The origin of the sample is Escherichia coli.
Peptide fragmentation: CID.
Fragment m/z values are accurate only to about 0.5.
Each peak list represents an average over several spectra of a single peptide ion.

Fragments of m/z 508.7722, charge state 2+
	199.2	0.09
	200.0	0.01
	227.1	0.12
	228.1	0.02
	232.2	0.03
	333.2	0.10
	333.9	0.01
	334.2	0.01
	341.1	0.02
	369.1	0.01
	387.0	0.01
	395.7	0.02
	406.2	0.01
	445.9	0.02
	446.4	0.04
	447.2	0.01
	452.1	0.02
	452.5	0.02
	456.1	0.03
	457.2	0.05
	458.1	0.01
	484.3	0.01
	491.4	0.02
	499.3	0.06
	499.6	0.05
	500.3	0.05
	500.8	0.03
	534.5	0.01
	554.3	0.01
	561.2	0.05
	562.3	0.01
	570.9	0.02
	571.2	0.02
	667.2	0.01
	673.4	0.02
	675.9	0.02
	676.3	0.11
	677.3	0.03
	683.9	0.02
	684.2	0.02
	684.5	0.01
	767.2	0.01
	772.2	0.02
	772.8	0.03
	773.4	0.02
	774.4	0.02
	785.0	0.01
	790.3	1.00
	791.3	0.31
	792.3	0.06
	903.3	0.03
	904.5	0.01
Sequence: IINDDITGR
Confidence: 0.99
Mods: none
Cleavages seen: 7 of 8
Species: Escherichia coli
Assigned peaks:
232.2,y2
333.2,y3
446.4,y4
561.2,y5
676.3,y6
790.3,y7
395.7,y7^2
903.3,y8
452.1,y8^2
227.1,b2
341.1,b3
456.1,b4
571.2,b5
684.2,b6
773.4,y7-NH3
199.2,a2
447.2,y4 13C
562.3,y5 13C
677.3,y6 13C
791.3,y7 13C